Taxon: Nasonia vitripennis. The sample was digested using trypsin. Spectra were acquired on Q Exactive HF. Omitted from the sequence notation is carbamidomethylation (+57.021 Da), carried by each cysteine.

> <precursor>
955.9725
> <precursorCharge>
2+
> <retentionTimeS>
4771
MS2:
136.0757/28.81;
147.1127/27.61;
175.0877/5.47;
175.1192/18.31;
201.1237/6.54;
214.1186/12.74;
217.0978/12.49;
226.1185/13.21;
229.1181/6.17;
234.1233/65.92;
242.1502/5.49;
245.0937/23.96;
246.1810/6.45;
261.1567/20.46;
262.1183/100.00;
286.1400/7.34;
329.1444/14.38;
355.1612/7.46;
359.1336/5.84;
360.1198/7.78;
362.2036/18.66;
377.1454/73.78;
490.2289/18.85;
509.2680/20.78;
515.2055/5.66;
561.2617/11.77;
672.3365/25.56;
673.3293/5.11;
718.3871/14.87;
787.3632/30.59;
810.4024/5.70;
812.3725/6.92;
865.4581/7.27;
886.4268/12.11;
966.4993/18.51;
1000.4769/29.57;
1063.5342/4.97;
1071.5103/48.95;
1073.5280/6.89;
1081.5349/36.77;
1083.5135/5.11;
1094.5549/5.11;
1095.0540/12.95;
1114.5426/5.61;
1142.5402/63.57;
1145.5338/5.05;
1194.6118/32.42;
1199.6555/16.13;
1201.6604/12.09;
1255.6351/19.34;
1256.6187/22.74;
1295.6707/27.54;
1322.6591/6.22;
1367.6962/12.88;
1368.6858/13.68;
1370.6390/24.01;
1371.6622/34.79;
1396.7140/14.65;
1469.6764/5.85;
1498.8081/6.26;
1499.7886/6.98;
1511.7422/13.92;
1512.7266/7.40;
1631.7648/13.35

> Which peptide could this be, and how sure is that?
  ADVNDTTLDTFCQALVK [probable]

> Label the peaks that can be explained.
147.11 (y1), 246.18 (y2), 286.14 (b3), 515.21 (b5), 718.39 (y6), 812.37 (b8-H2O), 865.46 (y7), 966.50 (y8), 1063.53 (y9-H2O), 1081.53 (y9), 1194.61 (y10), 1295.67 (y11), 1396.71 (y12), 1511.74 (y13)

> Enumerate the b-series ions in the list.
b3 and b5.

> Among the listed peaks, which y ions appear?
y1, y2, y6, y7, y8, y9, y10, y11, y12 and y13.

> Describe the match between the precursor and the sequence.
With a calculated m/z of 955.9618, the error comes to +11.1 ppm.

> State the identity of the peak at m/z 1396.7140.
Peak at m/z 1396.7140, assigned y12: the last 12 residues (TTLDTFCQALVK), charge 1+.